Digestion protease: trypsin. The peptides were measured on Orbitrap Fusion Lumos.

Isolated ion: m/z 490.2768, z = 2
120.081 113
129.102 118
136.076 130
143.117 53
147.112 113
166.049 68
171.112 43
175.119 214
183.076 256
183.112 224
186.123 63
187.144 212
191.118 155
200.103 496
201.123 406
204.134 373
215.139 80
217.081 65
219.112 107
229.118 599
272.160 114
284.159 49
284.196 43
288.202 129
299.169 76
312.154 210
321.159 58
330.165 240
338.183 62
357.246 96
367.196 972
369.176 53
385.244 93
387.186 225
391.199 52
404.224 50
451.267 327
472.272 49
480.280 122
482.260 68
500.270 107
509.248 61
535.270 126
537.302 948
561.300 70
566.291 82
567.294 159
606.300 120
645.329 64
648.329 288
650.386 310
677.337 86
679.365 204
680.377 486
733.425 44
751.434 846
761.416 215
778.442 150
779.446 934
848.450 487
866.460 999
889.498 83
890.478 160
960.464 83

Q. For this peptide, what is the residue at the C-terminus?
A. It is lysine (K).

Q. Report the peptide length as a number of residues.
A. Number of residues: 9.

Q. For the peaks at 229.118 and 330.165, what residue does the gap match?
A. Difference 101.047, in line with threonine (T) (residue mass 101.048).

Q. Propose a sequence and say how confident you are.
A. IDTLGIYGK
ID confidence: 0.99

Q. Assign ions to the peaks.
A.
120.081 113 unassigned
129.102 118 y1-H2O
136.076 130 imm(Y)
143.117 53 int LG-CO
147.112 113 y1
166.049 68 unassigned
171.112 43 int LG
175.119 214 unassigned
183.076 256 unassigned
183.112 224 unassigned
186.123 63 y2-H2O
187.144 212 int TL-CO
191.118 155 unassigned
200.103 496 unassigned
201.123 406 a2
204.134 373 y2
215.139 80 int TL
217.081 65 int DT
219.112 107 unassigned
229.118 599 b2
272.160 114 int TLG
284.159 49 unassigned
284.196 43 int LGI
288.202 129 unassigned
299.169 76 unassigned
312.154 210 b3-H2O
321.159 58 unassigned
330.165 240 b3
338.183 62 unassigned
357.246 96 unassigned
367.196 972 y3
369.176 53 unassigned
385.244 93 int TLGI
387.186 225 int DTLG
391.199 52 int GIYG
404.224 50 unassigned
451.267 327 unassigned
472.272 49 unassigned
480.280 122 y4
482.260 68 b5-H2O
500.270 107 b5
509.248 61 unassigned
535.270 126 unassigned
537.302 948 y5
561.300 70 unassigned
566.291 82 unassigned
567.294 159 unassigned
606.300 120 unassigned
645.329 64 unassigned
648.329 288 unassigned
650.386 310 y6
677.337 86 unassigned
679.365 204 unassigned
680.377 486 unassigned
733.425 44 y7-H2O
751.434 846 y7
761.416 215 unassigned
778.442 150 unassigned
779.446 934 unassigned
848.450 487 y8-H2O
866.460 999 y8
889.498 83 unassigned
890.478 160 unassigned
960.464 83 unassigned

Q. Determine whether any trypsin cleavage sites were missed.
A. No site was missed.

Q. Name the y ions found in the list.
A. y1, y2, y3, y4, y5, y6, y7 and y8.

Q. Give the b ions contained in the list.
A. b2, b3 and b5.